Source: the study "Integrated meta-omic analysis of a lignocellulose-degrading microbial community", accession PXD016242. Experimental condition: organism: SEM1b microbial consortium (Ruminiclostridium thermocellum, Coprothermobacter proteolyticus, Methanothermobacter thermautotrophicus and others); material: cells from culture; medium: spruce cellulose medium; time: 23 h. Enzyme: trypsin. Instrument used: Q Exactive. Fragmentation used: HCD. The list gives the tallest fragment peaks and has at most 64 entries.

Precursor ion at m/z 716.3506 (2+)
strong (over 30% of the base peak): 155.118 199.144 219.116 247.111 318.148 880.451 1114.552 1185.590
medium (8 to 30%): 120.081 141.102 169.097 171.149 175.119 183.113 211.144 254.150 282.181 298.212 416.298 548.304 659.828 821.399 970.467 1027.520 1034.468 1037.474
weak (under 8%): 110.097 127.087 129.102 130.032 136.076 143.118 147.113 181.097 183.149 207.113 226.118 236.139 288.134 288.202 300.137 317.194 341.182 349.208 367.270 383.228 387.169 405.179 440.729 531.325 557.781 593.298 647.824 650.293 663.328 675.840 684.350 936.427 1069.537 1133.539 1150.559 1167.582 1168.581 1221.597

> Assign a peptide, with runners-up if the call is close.
1) M[Oxidation]VASFYGEDKIR, 0.99

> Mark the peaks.
a2 = 219.116; y10 = 1185.590; b2 = 247.111; y9 = 1114.552; b3 = 318.148; y7 = 880.451; y8 = 1027.520; y3 = 416.298; y1 = 175.119; b3-64 = 254.150; b2-64 = 183.113; imm F = 120.081; y10^2+ = 593.298; imm Y = 136.076; b4-18 = 387.169; y4 = 531.325; precursor-64^2+ = 684.350; y9^2+ = 557.781; b4 = 405.179; y7^2+ = 440.729; y2 = 288.202; b3-18 = 300.137; y10-18 = 1167.582; b4-64 = 341.182
Likely interfering peptide: VVVVGGGNVAM[Oxidation]DAAR/2 at m/z 715.88, with b2 = 199.144; b3 = 298.212; y3 = 317.194; y6 = 650.293; y11 = 1034.468; y12 = 1133.539